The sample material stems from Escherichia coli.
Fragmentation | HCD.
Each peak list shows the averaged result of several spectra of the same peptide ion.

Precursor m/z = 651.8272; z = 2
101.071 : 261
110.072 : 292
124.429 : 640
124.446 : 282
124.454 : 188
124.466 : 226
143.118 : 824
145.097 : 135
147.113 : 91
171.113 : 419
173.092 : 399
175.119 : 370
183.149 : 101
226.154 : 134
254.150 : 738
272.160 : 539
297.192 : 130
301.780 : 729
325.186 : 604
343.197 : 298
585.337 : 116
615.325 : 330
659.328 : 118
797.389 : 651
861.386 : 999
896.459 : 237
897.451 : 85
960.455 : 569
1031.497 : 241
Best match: GLTAVSDM[Oxidation]SHIR 0.99
Modified residues: oxidation on M8; Stretches of unproven order: G1-L2, S6-D7, M8-I11
Assignments: 175.119 = y1; 659.328 = y5; 861.386 = y7; 960.455 = y8; 1031.497 = y9; 171.113 = b2; 272.160 = b3; 343.197 = b4; 797.389 = y7-CH4SO; 896.459 = y8-CH4SO; 254.150 = b3-H2O; 325.186 = b4-H2O; 143.118 = a2; 145.097 = int. TA-CO; 173.092 = int. TA; 110.072 = immonium H; 897.451 = y8-CH4SO M+1